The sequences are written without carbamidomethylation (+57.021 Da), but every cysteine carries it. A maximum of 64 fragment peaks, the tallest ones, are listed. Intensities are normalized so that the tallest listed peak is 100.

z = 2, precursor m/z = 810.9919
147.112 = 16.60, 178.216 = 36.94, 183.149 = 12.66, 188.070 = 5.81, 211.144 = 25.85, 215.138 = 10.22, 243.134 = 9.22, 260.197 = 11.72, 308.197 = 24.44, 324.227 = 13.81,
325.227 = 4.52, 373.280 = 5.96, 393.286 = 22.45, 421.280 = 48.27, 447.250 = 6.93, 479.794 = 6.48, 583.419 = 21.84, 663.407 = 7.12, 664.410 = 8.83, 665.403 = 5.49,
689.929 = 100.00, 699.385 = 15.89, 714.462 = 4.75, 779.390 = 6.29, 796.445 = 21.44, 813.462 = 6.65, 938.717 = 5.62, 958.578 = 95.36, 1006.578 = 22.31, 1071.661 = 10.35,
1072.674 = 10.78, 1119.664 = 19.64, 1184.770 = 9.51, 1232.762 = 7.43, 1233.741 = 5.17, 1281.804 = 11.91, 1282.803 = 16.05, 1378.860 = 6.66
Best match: LEPPLIPFMPLLIK
Estimated probability: 0.99
Chemical formula: C81H133N15O17S; Explained intensity: 71%; Bond coverage: 9 of 13; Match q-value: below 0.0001; Taxon: Homo sapiens; Stretches of unproven order: L1-E2, P4-L5, P7-F8, P10-L11
Identified fragments:
m/z 147.112: y1
m/z 260.197: y2
m/z 373.280: y3
m/z 583.419: y5
m/z 714.462: y6
m/z 958.578: y8
m/z 479.794: y8 2+
m/z 1071.661: y9
m/z 1281.804: y11
m/z 1378.860: y12
m/z 689.929: y12 2+
m/z 243.134: b2
m/z 663.407: b6
m/z 215.138: a2
m/z 183.149: int PL-CO
m/z 211.144: int PL
m/z 308.197: int PPL
m/z 324.227: int PLI
m/z 421.280: int PPLI
m/z 665.403: int PPLIPF
m/z 699.385: int PLIPFM
m/z 1282.803: y11 isotope

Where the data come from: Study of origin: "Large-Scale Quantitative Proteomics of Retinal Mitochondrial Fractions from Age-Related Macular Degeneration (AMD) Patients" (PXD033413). The sample was obtained from Homo sapiens. Recorded for this sample: material: retinal pigment epithelium, organelle-enriched fraction; clinical group: no AMD (Minnesota Grading System stage 1). The enzyme used for digestion was trypsin. The experiment used Orbitrap Fusion Lumos as its mass spectrometer.